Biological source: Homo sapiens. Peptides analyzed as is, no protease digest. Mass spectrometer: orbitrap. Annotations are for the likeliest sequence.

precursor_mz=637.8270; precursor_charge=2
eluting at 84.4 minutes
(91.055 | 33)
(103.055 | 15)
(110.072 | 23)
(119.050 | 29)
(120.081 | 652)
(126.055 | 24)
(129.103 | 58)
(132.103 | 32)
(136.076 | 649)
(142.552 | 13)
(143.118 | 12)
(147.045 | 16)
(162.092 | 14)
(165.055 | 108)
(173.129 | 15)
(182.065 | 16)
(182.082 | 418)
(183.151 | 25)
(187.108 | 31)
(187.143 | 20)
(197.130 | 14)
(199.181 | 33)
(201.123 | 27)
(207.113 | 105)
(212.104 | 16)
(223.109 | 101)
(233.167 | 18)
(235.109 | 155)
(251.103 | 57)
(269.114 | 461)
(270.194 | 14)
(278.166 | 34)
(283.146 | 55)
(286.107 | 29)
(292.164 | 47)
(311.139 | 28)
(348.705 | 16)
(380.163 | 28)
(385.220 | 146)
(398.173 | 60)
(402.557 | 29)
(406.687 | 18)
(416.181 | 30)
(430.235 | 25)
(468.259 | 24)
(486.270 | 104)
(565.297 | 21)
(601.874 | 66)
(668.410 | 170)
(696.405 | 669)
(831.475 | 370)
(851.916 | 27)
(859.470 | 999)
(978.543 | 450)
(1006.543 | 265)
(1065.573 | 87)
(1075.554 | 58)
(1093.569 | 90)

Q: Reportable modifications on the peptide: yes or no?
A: No, nothing to report.

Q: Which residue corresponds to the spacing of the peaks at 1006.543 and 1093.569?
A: Observed difference: 87.026. Matching residue: serine (S). Residue mass: 87.032.

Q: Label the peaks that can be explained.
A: {"y1 +Y": 182.082, "y2 +S": 269.114, "y3 +F": 416.181, "b2 +RL": 270.194, "b3 +D": 385.220, "b4 +T": 486.270, "b5²⁺ +P": 292.164, "b6 +L": 696.405, "b6²⁺": 348.705, "b7 +Y": 859.470, "b7²⁺": 430.235, "b8 +F": 1006.543, "b9 +S": 1093.569, "y2-H2O": 251.103, "y3-H2O": 398.173, "b4-H2O": 468.259, "b9-H2O": 1075.554, "a6": 668.410, "a7": 831.475, "a8": 978.543, "a9": 1065.573, "internal FS-CO": 207.113, "internal FS": 235.109, "internal YF-CO": 283.146, "internal YF": 311.139, "imm. F": 120.081, "imm. Y": 136.076}

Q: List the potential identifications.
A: RLDTPLYFSY
Estimated probability: 0.99

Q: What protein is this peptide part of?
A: Prolyl 3-hydroxylase 1 (P3H1, Q32P28), residues 554 to 563.

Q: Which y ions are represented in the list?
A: y1, y2 and y3.